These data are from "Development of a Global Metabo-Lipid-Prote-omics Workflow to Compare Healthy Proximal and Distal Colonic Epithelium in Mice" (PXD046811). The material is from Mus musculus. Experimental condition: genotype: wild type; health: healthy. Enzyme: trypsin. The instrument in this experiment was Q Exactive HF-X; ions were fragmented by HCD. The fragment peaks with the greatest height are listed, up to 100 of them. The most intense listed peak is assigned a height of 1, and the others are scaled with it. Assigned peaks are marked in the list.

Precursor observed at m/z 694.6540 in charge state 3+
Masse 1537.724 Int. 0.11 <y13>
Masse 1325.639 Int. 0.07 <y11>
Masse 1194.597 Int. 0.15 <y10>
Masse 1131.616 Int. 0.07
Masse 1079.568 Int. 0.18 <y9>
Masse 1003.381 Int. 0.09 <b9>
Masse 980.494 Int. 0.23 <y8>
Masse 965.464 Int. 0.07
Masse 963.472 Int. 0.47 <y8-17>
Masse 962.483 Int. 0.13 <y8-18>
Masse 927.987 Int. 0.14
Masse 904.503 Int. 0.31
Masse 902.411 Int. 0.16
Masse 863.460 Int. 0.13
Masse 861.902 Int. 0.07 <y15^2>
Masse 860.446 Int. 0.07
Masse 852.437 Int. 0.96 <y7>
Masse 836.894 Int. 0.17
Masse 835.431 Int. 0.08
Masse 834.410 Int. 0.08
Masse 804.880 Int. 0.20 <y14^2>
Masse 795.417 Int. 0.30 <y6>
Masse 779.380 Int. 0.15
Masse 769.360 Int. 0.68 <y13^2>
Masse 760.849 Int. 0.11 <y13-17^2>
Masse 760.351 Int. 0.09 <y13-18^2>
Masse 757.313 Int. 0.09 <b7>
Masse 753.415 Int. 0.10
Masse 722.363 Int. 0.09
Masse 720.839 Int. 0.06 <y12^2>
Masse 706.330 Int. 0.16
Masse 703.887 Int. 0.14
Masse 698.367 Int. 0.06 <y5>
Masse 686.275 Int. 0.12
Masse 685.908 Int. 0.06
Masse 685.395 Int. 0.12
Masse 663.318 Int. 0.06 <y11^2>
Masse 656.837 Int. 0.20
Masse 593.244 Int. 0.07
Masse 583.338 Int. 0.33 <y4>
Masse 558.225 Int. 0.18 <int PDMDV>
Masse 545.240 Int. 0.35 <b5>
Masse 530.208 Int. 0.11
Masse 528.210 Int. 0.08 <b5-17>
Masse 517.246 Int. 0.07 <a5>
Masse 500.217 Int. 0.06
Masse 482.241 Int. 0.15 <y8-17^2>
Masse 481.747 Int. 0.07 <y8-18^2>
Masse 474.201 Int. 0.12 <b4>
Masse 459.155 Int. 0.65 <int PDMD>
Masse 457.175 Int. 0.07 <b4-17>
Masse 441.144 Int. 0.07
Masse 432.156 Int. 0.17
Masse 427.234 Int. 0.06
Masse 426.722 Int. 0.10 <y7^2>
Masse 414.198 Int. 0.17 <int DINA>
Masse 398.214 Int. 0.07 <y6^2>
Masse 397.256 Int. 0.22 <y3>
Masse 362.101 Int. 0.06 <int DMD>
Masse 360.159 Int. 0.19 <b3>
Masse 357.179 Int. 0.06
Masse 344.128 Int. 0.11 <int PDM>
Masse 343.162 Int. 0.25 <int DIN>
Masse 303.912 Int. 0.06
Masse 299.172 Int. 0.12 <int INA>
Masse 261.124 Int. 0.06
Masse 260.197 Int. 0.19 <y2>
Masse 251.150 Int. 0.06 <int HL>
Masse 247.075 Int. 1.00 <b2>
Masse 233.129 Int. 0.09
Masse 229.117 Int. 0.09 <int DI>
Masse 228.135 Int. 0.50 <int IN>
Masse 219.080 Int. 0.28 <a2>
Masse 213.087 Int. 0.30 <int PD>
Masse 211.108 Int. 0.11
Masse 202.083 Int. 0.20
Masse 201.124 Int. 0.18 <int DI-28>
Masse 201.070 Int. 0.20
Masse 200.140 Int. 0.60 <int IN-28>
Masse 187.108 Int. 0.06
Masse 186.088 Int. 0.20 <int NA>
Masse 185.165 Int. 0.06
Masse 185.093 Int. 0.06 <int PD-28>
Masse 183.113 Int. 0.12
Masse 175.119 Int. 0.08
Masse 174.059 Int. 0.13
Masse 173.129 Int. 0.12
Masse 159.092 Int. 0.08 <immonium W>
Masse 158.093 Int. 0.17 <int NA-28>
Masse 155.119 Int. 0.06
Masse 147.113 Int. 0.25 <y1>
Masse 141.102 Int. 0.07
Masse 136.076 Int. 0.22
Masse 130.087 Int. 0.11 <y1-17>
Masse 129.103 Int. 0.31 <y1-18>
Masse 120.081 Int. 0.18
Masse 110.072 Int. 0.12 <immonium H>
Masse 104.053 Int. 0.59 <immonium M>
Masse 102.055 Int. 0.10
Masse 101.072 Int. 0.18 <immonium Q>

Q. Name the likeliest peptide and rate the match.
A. MDINAPDMDVQGPDWHLK
Estimated probability: 99%
Other possibilities: none in contention

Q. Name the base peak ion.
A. Ion: b2. m/z: 247.075. Corresponds to the first 2 residues (MD), charge 1+.